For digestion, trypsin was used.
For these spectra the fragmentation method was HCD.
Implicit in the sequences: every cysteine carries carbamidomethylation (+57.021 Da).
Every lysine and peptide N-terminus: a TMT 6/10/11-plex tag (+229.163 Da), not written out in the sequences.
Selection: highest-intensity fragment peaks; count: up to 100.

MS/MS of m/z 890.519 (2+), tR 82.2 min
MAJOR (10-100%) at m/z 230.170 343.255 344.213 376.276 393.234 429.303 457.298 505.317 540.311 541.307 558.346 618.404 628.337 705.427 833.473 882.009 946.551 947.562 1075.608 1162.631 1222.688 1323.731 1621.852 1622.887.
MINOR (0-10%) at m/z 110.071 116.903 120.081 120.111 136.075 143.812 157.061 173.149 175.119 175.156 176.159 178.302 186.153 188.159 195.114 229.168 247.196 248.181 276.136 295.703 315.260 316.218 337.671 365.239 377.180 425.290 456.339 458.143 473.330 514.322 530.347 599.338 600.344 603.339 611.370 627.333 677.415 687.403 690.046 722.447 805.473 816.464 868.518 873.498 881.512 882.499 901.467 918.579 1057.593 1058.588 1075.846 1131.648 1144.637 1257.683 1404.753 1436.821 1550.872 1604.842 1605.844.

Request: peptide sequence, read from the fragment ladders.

Neutral precursor mass: 1779.023 Da, from m/z 890.519 at charge 2+.

y ladder from the C-terminus, baseline water + proton = 19.018:
y1 376.276: +357.258 = K(+229.16)
y2 505.317: +129.041 = E
y3 618.404: +113.087 = L/I
y(n) 947.562: +329.158 = residues left unassigned
y(n) 1222.688: +275.126 = possibly F + Q (order not shown)
y(n) 1323.731: +101.043 = T
y(n) 1436.821: +113.090 = L/I
MH+ minus the last y ion: 343.21 = N with the terminal +229.16

Starting from a proton (1.007), the b series reads from the N-terminus:
b1 344.213: +343.206 = N with the terminal +229.16
b2 457.298: +113.085 = L/I
b3 558.346: +101.048 = T
b5 833.473: +275.127 = possibly F + Q (order not shown)
b6 946.551: +113.078 = L/I
b7 1075.608: +129.057 = E
b8 1162.631: +87.023 = S
b10 1404.753: +242.122 = possibly E + L/I (order not shown)
Beyond the last b ion, up to the whole peptide (MH+, less water): 357.27 = K(+229.16)

Partial sequence: NLT{275.127}LESLEK. Any L could be I.

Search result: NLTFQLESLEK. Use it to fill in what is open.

FQ weighs 275.127, for the gap of 275.127.
Its calculated mass is 1779.018 Da, and the precursor gives 1779.023.

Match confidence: very high
Peak identities: 120.08 immonium F, 230.17 whole tag, 276.14 int. FQ, 316.22 a1, 344.21 b1, 376.28 y1, 377.18 int. TFQ, 429.30 a2, 457.30 b2, 505.32 y2, 530.35 a3, 558.35 b3, 603.34 y8-17(2+), 618.40 y3, 687.40 b4-18, 805.47 a5, 816.46 y5-18, 833.47 b5, 881.51 precursor-18(2+), 882.01 precursor-17(2+), 946.55 b6, 947.56 y6, 1057.59 b7-18, 1075.61 b7, 1162.63 b8, 1222.69 y8, 1323.73 y9, 1404.75 b10, 1436.82 y10